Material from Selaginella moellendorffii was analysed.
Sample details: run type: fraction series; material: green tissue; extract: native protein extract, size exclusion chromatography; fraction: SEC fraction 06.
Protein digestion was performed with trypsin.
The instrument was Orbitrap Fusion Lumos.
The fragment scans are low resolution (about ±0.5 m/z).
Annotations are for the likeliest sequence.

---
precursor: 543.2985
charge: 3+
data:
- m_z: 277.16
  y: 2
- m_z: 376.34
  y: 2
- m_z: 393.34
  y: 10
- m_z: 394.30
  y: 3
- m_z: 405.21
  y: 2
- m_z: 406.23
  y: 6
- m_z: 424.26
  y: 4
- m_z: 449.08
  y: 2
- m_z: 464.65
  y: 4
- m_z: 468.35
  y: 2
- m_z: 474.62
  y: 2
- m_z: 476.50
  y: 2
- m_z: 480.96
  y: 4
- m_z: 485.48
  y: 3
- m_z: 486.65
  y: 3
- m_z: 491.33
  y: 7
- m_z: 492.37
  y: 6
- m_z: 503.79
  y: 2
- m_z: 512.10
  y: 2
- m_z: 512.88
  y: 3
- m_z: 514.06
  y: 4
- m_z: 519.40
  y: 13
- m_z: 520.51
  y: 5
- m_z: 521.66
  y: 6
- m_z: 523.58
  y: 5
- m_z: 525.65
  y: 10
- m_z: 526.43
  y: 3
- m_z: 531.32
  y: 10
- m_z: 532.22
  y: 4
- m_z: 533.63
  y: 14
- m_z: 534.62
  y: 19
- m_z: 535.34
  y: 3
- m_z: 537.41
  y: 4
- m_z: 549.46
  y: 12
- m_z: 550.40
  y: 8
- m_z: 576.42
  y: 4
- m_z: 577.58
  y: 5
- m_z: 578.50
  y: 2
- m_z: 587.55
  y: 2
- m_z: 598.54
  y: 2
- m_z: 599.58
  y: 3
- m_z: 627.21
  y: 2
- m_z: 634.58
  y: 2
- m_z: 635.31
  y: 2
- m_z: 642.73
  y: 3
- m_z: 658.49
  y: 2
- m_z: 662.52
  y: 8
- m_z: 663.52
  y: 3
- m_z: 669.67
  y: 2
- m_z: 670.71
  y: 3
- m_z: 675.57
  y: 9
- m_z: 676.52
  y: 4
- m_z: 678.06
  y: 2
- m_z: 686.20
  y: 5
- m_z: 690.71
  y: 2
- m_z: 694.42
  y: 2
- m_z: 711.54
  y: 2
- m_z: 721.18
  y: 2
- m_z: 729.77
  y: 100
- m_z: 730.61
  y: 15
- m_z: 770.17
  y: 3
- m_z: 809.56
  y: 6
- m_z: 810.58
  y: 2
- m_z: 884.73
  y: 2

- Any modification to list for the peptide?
  No, none to report.

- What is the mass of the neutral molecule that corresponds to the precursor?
  The m/z less the proton mass (1.00728), all multiplied by 3, is 1626.874 Da.

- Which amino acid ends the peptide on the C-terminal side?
  The residue is arginine (R).

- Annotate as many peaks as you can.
  y12++ (729.77)

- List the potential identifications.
  1. AVSSELLHQLFEVR [0.99]

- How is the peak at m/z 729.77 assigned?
  For m/z 729.77, the assignment is y12++: the last 12 residues (SSELLHQLFEVR), charge 2+.